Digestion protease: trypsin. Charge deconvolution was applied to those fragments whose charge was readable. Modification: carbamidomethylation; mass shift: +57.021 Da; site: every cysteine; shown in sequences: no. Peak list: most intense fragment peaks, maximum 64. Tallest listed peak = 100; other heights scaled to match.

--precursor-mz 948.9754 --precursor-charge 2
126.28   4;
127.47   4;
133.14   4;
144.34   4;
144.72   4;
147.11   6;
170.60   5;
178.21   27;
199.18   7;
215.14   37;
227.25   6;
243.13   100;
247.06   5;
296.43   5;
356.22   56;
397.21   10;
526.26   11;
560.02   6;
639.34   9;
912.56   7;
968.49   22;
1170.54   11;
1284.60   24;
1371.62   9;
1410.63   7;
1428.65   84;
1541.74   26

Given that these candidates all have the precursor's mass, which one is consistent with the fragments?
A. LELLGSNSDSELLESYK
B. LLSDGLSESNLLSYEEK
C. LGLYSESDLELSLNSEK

A. Looking at matched b and y ions, we get 12 for A, 1 for B and 1 for C.

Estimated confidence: almost certain, 99%
Ions assigned: 147.11 [y1] | 215.14 [a2] | 243.13 [b2] | 356.22 [b3] | 397.21 [y3] | 526.26 [y4] | 639.34 [y5] | 968.49 [y8] | 1170.54 [y10] | 1284.60 [y11] | 1371.62 [y12] | 1410.63 [y13-H2O] | 1428.65 [y13] | 1541.74 [y14]